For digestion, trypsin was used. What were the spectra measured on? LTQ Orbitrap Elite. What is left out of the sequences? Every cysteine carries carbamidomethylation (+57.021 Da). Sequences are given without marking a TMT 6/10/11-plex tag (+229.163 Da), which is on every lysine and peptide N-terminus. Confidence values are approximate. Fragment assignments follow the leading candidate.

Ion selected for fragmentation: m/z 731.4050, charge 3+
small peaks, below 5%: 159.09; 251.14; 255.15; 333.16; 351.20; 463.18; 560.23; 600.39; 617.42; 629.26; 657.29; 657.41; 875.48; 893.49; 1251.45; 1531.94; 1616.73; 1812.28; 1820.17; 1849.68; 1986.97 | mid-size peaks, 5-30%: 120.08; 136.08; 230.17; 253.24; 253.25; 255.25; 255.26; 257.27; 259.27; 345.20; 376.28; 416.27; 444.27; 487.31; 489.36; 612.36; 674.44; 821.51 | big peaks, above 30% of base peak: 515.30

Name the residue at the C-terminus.
K = lysine.

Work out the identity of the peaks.
y1 376.28, y2 489.36, y3 617.42, y4 674.44, y5 821.51, b1 345.20, b2 444.27, b3 515.30, b4 612.36, b7 893.49, y3-NH3 600.39, y4-NH3 657.41, b7-H2O 875.48, a2 416.27, a3 487.31, int. FGQ 333.16, int. PSYD 463.18, int. PPSYD 560.23, int. PPPSYD 657.29, imm F 120.08, imm Y 136.08, intact tag 230.17

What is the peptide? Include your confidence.
DVAPPPSYDSLFGQLK
Confidence: 99%

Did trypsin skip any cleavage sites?
No, none.